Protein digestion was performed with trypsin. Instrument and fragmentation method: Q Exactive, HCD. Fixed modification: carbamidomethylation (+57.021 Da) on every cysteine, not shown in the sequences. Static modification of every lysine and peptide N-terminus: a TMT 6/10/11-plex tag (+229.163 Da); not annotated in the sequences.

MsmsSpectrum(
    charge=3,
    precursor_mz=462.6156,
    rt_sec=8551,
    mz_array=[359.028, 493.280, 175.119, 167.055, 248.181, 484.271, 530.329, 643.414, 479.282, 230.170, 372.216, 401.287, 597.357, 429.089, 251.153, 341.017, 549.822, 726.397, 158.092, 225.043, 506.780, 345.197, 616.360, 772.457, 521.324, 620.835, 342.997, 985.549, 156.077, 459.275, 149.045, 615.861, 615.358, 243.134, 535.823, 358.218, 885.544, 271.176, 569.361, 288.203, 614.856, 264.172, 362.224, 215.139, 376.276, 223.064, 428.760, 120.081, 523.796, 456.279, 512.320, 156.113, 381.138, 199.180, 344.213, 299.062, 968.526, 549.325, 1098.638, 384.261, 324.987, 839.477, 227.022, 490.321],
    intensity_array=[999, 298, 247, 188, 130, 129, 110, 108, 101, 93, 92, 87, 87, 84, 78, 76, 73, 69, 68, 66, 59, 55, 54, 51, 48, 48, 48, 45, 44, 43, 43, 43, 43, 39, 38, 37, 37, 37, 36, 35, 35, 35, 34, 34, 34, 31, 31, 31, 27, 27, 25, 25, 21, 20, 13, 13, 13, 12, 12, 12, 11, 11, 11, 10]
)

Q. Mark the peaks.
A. b6++ (493.280), y1 (175.119), b2-NH3 (484.271), y4 (530.329), y5 (643.414), whole tag (230.170), b4++ (372.216), y3 (401.287), b3-NH3 (597.357), b2++ (251.153), b7++ (549.822), b4-NH3 (726.397), y1-NH3 (158.092), b1 (345.197), y6 (772.457), y8++ (521.324), b6 (985.549), internal LE (243.134), y7 (885.544), y2-NH3 (271.176), y2 (288.203), internal LE-CO (215.139), b5++ (428.760), y4-H2O (512.320), b6-NH3 (968.526), b7 (1098.638), y3-NH3 (384.261), b5-NH3 (839.477)

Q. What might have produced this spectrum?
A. DRLELELLR
Conf.: firm, 99%

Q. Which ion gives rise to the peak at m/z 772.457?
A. m/z: 772.457 | Ion: y6 | Description: the last 6 residues (ELELLR), charge 1+